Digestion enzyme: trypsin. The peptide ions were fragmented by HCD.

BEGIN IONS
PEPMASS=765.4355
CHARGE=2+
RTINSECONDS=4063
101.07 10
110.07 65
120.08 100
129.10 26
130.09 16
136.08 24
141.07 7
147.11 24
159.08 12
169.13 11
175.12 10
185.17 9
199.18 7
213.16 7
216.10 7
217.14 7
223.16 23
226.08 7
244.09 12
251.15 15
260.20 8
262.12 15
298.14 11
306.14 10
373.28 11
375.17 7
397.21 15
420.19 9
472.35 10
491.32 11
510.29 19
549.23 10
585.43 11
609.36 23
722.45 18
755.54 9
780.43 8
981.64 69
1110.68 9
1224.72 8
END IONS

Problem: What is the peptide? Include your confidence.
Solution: TGFNEPEAVLVLIK, 99%

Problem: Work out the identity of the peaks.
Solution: imm. F (120.08); y1-H2O (129.10); y1-NH3 (130.09); b2-H2O (141.07); y1 (147.11); b2 (159.08); internal VL-CO (185.17); internal VL (213.16); internal NE-CO (216.10); internal NE-H2O (226.08); internal NE (244.09); y2 (260.20); internal FN (262.12); internal PEA (298.14); b3 (306.14); y3 (373.28); internal PEAV (397.21); b4 (420.19); y4 (472.35); y9++ (491.32); internal PEAVL (510.29); b5 (549.23); y5 (585.43); internal PEAVLV (609.36); y7 (755.54); y9 (981.64); y10 (1110.68); y11 (1224.72)

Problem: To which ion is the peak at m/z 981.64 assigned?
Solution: m/z 981.64 is y9: the last 9 residues (PEAVLVLIK), charge 1+.

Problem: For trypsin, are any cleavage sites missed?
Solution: No missed cleavages.

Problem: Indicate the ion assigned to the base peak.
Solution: That peak, m/z 120.08, is imm. F: the immonium ion of phenylalanine.